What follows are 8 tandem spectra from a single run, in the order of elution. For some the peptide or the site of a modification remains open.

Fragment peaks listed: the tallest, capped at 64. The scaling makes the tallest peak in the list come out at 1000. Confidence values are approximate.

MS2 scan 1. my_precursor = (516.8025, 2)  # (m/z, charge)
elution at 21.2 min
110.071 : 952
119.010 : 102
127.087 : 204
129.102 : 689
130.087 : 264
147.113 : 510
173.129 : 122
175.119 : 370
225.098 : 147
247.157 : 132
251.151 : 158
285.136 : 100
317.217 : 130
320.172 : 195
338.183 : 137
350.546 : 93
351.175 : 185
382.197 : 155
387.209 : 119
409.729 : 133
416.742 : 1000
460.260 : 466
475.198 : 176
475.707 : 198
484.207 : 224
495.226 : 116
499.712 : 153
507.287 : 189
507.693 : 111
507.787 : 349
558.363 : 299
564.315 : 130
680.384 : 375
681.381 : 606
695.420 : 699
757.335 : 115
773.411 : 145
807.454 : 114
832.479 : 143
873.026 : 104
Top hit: LSHHLQGLK (98%)
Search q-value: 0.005
Organism: Rattus norvegicus
Peak assignments: 110.071 [imm. H], 129.102 [y1-H2O+], 130.087 [y1-NH3+], 147.113 [y1+], 173.129 [a2+], 225.098 [int(SH)], 251.151 [int(HL)], 317.217 [y3+], 320.172 [b3-H2O+], 338.183 [b3+], 387.209 [b7++], 416.742 [y7++], 460.260 [y8++], 558.363 [y5+], 695.420 [y6+], 773.411 [b7+], 832.479 [y7+]

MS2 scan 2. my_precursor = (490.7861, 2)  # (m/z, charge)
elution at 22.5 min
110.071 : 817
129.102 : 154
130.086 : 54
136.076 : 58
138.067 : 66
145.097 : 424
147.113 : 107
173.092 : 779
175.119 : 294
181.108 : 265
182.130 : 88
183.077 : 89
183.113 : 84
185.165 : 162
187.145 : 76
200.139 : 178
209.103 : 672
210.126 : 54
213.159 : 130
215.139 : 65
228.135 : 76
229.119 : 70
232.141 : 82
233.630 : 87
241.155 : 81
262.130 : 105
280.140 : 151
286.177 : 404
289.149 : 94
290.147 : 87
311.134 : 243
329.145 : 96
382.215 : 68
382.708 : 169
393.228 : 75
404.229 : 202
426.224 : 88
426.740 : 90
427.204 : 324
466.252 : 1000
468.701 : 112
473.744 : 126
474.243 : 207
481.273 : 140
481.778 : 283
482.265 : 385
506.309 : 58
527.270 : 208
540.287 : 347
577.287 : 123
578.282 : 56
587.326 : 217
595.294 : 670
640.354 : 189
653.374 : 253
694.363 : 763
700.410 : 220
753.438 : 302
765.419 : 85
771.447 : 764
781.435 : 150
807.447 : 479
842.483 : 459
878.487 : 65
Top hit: QVLLTHNR (75%)
Peak assignments: 110.071 [imm. H], 175.119 [y1+], 200.139 [a2+], 210.126 [b2-H2O+], 228.135 [b2+], 426.224 [y3+], 481.778 [p-H2O++], 527.270 [y4+], 640.354 [y5+], 753.438 [y6+]

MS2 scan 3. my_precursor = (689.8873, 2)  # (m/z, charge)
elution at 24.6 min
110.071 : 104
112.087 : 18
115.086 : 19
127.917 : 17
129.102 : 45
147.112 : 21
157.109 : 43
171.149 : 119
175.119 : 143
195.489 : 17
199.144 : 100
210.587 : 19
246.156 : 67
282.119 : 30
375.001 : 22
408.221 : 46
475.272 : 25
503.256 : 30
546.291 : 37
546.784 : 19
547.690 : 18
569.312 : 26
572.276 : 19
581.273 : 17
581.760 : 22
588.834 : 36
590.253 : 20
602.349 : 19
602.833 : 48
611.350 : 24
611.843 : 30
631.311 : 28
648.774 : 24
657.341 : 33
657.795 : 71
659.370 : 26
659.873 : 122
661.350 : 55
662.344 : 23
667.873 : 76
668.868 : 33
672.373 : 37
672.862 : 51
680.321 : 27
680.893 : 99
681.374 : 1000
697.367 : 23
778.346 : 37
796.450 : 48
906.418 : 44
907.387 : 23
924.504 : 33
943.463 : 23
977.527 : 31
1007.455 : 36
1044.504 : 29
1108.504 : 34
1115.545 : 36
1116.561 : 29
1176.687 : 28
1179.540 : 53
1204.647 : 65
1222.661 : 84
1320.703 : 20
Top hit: RGLQQVTGHGGLR (70%)
Peak assignments: 110.071 [imm. H], 112.087 [imm. R-NH3], 157.109 [y1-H2O+], 175.119 [y1+], 546.291 [b11++], 602.833 [b12++], 611.843 [y12++], 680.893 [p-H2O++], 681.374 [p-NH3++], 697.367 [y7+], 796.450 [y8+], 924.504 [y9+], 977.527 [b9+], 1204.647 [b12+], 1222.661 [y12+]
Probably mixed in: VVATTQM(ox)QAADAR/2 at m/z 689.35, with 199.144 [b2+], 246.156 [y2+], 503.256 [y5+], 1007.455 [y9+], 1108.504 [y10+], 1179.540 [y11+]

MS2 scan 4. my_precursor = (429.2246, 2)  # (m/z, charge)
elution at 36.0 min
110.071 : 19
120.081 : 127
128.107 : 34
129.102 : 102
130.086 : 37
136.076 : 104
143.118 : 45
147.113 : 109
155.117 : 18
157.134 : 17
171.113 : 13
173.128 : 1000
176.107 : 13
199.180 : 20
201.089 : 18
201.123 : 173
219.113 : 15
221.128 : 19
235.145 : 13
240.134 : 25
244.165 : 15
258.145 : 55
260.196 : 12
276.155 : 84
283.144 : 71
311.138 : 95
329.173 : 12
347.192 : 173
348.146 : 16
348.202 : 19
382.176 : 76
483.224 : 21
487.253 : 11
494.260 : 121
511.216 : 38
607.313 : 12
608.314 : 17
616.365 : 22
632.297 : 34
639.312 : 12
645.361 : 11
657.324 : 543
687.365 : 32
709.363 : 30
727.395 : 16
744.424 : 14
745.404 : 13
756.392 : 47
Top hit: TVYFAEK (95%)
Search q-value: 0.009
Peak assignments: 120.081 [imm. F], 129.102 [y1-H2O+], 130.086 [y1-NH3+], 136.076 [imm. Y], 147.113 [y1+], 173.128 [a2+], 201.089 [int(AE)], 201.123 [b2+], 219.113 [int(FA)], 258.145 [y2-H2O+], 276.155 [y2+], 283.144 [int(YF-CO)], 311.138 [int(YF)], 347.192 [y3+], 382.176 [int(YFA)], 494.260 [y4+], 511.216 [int(YFAE)], 639.312 [y5-H2O+], 657.324 [y5+], 756.392 [y6+]

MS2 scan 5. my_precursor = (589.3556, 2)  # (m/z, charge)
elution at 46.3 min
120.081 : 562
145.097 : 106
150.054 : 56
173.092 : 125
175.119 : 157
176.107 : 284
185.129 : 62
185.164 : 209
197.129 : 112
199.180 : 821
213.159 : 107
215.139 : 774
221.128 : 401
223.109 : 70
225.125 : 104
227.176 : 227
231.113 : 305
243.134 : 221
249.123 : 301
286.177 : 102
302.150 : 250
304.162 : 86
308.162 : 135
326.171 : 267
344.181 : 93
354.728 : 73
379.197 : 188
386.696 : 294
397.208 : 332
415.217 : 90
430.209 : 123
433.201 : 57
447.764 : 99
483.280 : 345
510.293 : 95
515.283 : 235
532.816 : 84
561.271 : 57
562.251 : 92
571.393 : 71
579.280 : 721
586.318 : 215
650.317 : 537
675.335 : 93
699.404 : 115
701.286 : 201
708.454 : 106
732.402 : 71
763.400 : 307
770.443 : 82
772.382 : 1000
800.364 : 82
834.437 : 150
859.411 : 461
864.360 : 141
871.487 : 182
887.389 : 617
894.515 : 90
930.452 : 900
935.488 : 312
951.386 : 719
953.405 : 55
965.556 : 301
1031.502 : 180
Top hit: LVAGEHGLIIR (75%)
Peak assignments: 175.119 [y1+], 185.164 [a2+], 213.159 [b2+], 304.162 [b6++], 354.728 [y6++], 447.764 [y8++], 483.280 [y9++], 532.816 [y10++], 571.393 [y5+], 708.454 [y6+], 894.515 [y8+], 965.556 [y9+]
Probably mixed in: EITALAPSTM(ox)K/2 at m/z 589.31, with 243.134 [b2+], 344.181 [b3+], 415.217 [b4+], 579.280 [y5+], 650.317 [y6+], 763.400 [y7+], 834.437 [y8+], 935.488 [y9+], 1031.502 [b10+]

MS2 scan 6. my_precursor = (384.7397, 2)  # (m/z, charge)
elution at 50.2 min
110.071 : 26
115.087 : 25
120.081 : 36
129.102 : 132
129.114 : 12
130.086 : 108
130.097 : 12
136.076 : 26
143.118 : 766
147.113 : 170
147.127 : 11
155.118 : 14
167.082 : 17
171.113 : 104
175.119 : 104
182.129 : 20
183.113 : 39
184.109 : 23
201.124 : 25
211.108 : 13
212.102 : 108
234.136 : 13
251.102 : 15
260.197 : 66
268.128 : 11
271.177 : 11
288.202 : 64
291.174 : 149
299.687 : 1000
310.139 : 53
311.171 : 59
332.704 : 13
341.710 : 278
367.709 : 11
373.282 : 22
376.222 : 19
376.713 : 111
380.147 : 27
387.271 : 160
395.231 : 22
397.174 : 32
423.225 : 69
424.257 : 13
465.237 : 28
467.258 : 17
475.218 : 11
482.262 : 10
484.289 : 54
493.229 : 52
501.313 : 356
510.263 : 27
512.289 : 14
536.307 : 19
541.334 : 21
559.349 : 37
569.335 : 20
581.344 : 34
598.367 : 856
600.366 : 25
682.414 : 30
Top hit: GIPNVLR (90%)
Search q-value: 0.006
Organism: Rattus norvegicus
Peak assignments: 129.114 [imm. R], 143.118 [a2+], 171.113 [b2+], 175.119 [y1+], 184.109 [int(PN-CO)], 212.102 [int(PN)], 271.177 [y2-NH3+], 288.202 [y2+], 291.174 [y5-NH3++], 299.687 [y5++], 311.171 [int(PNV)], 387.271 [y3+], 424.257 [int(IPNV)], 484.289 [y4-NH3+], 501.313 [y4+], 581.344 [y5-NH3+], 598.367 [y5+]

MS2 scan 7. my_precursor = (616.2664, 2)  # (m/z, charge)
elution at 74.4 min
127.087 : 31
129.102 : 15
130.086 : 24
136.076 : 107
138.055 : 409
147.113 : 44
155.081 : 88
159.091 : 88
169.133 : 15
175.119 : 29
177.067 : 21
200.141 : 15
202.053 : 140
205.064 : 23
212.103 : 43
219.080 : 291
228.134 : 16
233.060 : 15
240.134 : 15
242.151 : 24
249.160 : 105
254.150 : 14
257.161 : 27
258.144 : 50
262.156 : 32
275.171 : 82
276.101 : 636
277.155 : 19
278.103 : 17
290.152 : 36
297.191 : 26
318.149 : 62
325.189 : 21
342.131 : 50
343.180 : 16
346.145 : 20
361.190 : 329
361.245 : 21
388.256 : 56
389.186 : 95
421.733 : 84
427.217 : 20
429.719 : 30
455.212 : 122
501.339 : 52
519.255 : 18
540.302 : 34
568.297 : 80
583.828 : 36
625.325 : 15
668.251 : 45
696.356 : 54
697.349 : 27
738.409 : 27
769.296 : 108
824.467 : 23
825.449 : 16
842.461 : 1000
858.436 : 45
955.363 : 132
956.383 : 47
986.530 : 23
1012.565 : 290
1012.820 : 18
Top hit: YLWTC(mmts)TQDR (80%)
Peak assignments: 136.076 [imm. Y], 159.091 [imm. W], 175.119 [y1+], 249.160 [a2+], 277.155 [b2+], 519.255 [y4+], 668.251 [y5+], 769.296 [y6+]
Probably mixed in: AM(ox)GLPEDLIQK/2 at m/z 615.83, with 147.113 [y1+], 219.080 [b2+], 275.171 [y2+], 276.101 [b3+], 388.256 [y3+], 389.186 [b4+], 501.339 [y4+], 842.461 [y7+], 1012.565 [y9+]

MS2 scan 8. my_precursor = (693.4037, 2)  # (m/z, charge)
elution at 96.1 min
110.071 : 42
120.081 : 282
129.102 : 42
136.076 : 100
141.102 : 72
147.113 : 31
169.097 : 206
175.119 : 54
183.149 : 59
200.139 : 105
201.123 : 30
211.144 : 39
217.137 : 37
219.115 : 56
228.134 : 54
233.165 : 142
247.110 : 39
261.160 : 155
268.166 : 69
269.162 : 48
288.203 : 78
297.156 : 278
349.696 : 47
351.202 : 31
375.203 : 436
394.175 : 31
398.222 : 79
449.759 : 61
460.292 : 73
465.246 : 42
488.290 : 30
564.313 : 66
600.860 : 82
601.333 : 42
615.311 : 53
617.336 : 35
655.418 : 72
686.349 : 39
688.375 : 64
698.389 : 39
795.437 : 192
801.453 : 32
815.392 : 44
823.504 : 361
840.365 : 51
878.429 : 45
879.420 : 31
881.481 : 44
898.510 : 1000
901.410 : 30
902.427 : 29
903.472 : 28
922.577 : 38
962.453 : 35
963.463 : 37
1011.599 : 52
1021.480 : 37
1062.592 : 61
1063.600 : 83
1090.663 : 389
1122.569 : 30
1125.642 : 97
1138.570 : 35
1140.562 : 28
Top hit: FLNIPLALNNTR (95%)
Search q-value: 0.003
Peak assignments: 120.081 [imm. F], 175.119 [y1+], 183.149 [int(IP-CO)], 200.139 [int(LN-CO)], 211.144 [int(IP)], 228.134 [int(LN)], 233.165 [a2+], 261.160 [b2+], 375.203 [b3+], 449.759 [y8++], 460.292 [a4+], 488.290 [b4+], 617.336 [y5+], 688.375 [y6+], 801.453 [y7+], 881.481 [y8-NH3+], 898.510 [y8+], 1011.599 [y9+], 1125.642 [y10+]
Probably mixed in: AEDNADTLALVFEAPNQEK/3 at m/z 692.34, with 147.113 [y1+], 615.311 [y5+], 686.349 [y6+], 815.392 [y7+], 962.453 [y8+]

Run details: Sample species: Rattus norvegicus. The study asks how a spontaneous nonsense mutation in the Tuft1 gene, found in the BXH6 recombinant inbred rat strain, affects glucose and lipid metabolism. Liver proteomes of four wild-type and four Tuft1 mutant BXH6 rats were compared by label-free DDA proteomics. The enzyme used for digestion was trypsin. These are HCD spectra acquired on Orbitrap Exploris 480.